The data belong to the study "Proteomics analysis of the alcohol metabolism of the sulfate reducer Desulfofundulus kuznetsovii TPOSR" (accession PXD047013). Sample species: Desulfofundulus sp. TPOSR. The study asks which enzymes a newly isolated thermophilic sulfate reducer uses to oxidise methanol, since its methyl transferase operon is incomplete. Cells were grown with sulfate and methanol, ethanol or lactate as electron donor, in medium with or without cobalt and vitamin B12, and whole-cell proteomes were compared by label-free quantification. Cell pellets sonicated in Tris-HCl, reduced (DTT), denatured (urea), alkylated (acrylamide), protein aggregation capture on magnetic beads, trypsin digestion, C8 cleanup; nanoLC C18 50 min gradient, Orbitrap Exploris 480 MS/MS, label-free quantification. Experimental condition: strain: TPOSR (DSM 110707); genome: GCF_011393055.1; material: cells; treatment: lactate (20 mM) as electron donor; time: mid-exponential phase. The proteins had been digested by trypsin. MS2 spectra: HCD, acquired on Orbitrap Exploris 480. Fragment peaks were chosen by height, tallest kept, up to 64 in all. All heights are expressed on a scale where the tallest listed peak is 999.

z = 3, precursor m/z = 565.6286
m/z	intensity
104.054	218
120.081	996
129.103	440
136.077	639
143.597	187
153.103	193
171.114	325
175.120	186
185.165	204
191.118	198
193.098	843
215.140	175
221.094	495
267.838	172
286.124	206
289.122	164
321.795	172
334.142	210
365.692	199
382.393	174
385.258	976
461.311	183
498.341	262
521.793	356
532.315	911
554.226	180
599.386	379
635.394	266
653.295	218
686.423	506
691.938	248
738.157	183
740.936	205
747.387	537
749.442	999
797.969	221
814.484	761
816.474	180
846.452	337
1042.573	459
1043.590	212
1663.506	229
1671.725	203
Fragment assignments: y_1 +R 175.120; y_3 +PL 385.258; y_4 +I 498.341; y_5 +T 599.386; y_6 +S 686.423; y_8 +GA 814.484; y_10 +PM 1042.573; y_10 2+ 521.793; b_2 +GY 221.094; b_5 +ADF 554.226; b_6 +V 653.295; a_2 193.098; int(TI) 215.140; int(PMG) 286.124; int(ADF) 334.142; imm. M 104.054; imm. F 120.081; imm. Y 136.077
Putative peptide: GYADFVPMGASTIPLR (very high, 99%)
Modified residues: none | Elemental formula: C77H119N19O22S | Intensity explained: 52% | Backbone bonds with an ion: 9 of 15 | From protein: Dissimilatory adenylylsulfate reductase beta subunit (SAMN02745219_03057, A0A1M6L4Y0) | Residues: 66-81 | Precursor neutral mass: 1693.864 Da